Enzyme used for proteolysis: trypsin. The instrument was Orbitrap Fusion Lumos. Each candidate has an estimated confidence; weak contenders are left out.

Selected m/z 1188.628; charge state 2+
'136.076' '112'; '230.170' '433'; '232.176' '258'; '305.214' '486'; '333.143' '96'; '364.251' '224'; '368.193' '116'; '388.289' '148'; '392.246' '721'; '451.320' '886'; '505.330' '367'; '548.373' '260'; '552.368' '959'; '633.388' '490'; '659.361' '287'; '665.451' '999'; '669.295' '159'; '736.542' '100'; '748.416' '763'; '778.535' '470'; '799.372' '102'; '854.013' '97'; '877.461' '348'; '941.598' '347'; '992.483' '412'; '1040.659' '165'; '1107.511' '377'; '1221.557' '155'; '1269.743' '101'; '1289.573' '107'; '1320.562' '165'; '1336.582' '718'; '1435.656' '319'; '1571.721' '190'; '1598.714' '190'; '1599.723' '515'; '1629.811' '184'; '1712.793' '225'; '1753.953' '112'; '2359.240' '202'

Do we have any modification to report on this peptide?
Yes: a TMTpro tag on the N-terminus and a TMTpro tag on K15.

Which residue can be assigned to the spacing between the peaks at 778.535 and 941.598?
gap=163.063; residue=tyrosine (Y); residue mass=163.063

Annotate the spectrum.
451.32 [y1+ +K(+304.21)]; 552.37 [y2+ +T]; 665.45 [y3+ +L]; 778.54 [y4+ +I]; 941.60 [y5+ +Y]; 1040.66 [y6+ +V]; 1269.74 [y8+ +ND]; 392.25 [b1+ +(+304.21)-S]; 505.33 [b2+ +L]; 633.39 [b3+ +Q]; 748.42 [b4+ +D]; 877.46 [b5+ +E]; 992.48 [b6+ +D]; 1107.51 [b7+ +D]; 1221.56 [b8+ +N]; 1336.58 [b9+ +D]; 1435.66 [b10+ +V]; 1598.71 [b11+ +Y]; 364.25 [a1+]; 136.08 [immonium Y]; 305.21 [tag ion]

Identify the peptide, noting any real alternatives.
* (+304.21)-SLQDEDDNDVYILTK(+304.21)	confident